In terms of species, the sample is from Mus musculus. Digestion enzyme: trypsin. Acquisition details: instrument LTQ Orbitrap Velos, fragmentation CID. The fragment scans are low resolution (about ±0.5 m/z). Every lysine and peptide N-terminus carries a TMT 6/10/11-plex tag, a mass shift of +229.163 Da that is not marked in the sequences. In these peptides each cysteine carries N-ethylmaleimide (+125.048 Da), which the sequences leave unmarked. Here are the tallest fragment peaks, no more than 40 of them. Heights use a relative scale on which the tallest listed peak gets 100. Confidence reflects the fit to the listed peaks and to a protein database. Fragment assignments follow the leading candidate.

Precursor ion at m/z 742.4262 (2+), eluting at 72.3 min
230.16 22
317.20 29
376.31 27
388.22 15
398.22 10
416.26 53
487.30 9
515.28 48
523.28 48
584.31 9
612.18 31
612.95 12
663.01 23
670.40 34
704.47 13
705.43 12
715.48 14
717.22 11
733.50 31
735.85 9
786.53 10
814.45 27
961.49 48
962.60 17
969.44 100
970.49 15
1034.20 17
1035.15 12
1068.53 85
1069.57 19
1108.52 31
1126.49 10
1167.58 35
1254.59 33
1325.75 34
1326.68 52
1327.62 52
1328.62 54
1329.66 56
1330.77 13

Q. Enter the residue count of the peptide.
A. Length: 8 residues.

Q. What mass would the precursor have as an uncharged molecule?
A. M = (m/z − 1.00728) × 2 = 1482.838 Da.

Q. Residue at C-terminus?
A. Lysine (K).

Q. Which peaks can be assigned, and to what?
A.
  376.31 y1 +K
  523.28 y2 +F
  670.40 y3 +F
  969.44 y5 +CA
  1068.53 y6 +V
  1167.58 y7 +V
  584.31 y7++
  317.20 b1 +S
  416.26 b2 +V
  515.28 b3 +V
  814.45 b5 +CA
  961.49 b6 +F
  1108.52 b7 +F
  398.22 b2-H2O
  388.22 a2
  487.30 a3
  733.50 prec-H2O++
  962.60 b6 13C
  970.49 y5 13C
  1069.57 y6 13C

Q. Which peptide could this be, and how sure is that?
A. SVVCAFFK 99%

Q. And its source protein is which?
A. Zinc finger CCCH domain-containing protein 15 (Zc3h15, Q3TIV5), residues 102 to 109.